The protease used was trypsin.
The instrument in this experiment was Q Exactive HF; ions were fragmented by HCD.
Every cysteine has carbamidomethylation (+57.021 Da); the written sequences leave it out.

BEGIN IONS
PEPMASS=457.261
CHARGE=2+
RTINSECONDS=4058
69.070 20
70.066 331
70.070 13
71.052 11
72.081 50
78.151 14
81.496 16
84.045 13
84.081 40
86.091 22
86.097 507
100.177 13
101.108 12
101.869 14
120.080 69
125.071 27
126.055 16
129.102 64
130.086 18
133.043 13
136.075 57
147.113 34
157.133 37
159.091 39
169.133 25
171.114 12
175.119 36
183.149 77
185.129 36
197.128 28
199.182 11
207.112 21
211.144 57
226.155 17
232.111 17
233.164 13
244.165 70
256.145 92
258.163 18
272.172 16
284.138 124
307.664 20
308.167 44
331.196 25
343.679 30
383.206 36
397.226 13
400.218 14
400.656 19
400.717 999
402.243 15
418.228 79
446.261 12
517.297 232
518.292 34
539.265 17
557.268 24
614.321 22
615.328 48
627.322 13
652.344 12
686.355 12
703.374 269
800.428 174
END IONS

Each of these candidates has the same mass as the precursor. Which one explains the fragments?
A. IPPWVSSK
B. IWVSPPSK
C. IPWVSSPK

Answer: C (IPWVSSPK). b and y ions that find a matching peak: 5 for A, 4 for B and 10 for C.

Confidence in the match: confident, 99%
Labelled peaks: 70.066 = Imm-P; 72.081 = Imm-V; 84.081 = Imm-K-NH3; 86.097 = Imm-L/I; 101.108 = Imm-K; 129.102 = y1-H2O; 130.086 = y1-NH3; 147.113 = y1; 159.091 = Imm-W; 183.149 = a2; 211.144 = b2; 226.155 = y2-H2O; 244.165 = y2; 256.145 = internal PW-CO; 284.138 = internal PW; 331.196 = y3; 343.679 = y6-NH3^2; 383.206 = internal PWV; 397.226 = b3; 400.218 = y4-H2O; 400.717 = y7^2; 418.228 = y4; 517.297 = y5; 557.268 = internal PWVSS; 652.344 = b6-H2O; 686.355 = y6-NH3; 703.374 = y6; 800.428 = y7